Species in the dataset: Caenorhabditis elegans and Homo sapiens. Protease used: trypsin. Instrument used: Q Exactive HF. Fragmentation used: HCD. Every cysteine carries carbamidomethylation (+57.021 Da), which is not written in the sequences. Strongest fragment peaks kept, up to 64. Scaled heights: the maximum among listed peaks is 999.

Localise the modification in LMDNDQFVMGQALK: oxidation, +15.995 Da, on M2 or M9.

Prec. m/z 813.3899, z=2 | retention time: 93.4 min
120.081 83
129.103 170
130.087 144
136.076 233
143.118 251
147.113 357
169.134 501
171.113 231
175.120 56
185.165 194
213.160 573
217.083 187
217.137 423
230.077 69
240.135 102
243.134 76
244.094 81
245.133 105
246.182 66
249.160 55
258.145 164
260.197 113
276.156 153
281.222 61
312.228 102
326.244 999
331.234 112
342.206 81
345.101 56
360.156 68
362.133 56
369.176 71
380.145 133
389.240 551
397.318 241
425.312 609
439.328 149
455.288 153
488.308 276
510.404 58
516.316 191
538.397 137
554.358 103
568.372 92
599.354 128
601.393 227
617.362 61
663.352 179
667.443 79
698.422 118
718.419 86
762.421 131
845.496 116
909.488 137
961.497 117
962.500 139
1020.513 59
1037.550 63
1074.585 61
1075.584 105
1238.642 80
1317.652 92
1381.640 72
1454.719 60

The peptide is LMDNDQFVM(+15.99)GQALK; the site is M9. Localization to M9 is in line with y6 at 663.352, y7 at 762.421 and y8 at 909.488; localization to M2 is not.

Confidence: 99%
Explained peaks:
m/z 147.11: y1
m/z 260.20: y2
m/z 331.23: y3
m/z 516.32: y5
m/z 663.35: y6
m/z 762.42: y7
m/z 909.49: y8
m/z 1037.55: y9
m/z 1381.64: y12
m/z 245.13: b2
m/z 360.16: b3
m/z 129.10: y1-18
m/z 130.09: y1-17
m/z 599.35: y6-64
m/z 698.42: y7-64
m/z 845.50: y8-64
m/z 1020.51: y9-17
m/z 1317.65: y12-64
m/z 217.14: a2
m/z 120.08: immonium F
Likely co-fragmented peptide: AVSEYLNETGSNIVK [z=2] - b2 171.11, y2 246.18, b3 258.15, y6 617.36, y9 961.50, y10 1074.59